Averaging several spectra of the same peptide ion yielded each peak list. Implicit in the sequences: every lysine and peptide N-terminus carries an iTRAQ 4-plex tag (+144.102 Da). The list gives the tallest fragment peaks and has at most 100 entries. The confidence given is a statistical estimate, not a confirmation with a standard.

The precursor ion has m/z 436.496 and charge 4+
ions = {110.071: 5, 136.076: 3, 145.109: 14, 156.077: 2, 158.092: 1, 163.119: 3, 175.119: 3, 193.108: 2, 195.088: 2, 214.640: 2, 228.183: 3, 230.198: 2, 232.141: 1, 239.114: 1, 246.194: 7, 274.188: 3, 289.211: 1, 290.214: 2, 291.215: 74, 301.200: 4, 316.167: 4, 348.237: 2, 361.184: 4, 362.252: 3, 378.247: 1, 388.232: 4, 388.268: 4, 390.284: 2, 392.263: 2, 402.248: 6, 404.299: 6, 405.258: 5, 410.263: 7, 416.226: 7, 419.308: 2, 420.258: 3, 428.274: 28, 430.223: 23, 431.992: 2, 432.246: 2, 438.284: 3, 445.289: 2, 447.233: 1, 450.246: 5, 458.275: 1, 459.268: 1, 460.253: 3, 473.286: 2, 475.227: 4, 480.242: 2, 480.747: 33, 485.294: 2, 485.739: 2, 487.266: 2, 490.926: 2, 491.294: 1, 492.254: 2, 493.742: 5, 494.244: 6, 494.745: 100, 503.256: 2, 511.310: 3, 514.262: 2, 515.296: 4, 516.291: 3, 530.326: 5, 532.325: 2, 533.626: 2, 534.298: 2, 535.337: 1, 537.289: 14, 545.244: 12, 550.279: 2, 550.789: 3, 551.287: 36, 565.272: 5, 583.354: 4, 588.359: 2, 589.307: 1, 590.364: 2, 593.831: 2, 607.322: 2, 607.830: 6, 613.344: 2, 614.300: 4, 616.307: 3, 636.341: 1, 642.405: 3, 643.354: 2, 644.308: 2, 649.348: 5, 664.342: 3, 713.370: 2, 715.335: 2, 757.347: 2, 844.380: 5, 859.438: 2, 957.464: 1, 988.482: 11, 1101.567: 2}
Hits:
1) SNERVEEIITHK (confident, 99%)
Chemical formula: C69[13C]6H127N21[15N]2O24
Monoisotopic mass: 1741.9566 Da
Explained intensity: 58%
Peak assignments:
* 494.745 = b7++
* 291.215 = y1
* 551.287 = b8++
* 428.274 = y2
* 430.223 = b6++
* 145.109 = cleaved tag
* 988.482 = b7
* 410.263 = y2-H2O
* 607.830 = b9++
* 110.071 = H immonium
* 649.348 = b10-H2O++
* 614.300 = b4-NH3
* 475.227 = b3
* 316.167 = b4++
* 642.405 = y4
* 511.310 = y3-H2O
* 274.188 = y1-NH3
* 485.739 = b7-H2O++
* 214.640 = y2++
* 859.438 = b6
* 431.992 = p-H2O++++
* 432.246 = p-H2O++++ 13C
* 514.262 = internal ERVE
* 1101.567 = b8
* 713.370 = b5-NH3
* 232.141 = b1
* 447.233 = a3
* 239.114 = internal TH
* 378.247 = y5++

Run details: The sample under study is from Plasmodium falciparum. Precursors were fragmented using HCD.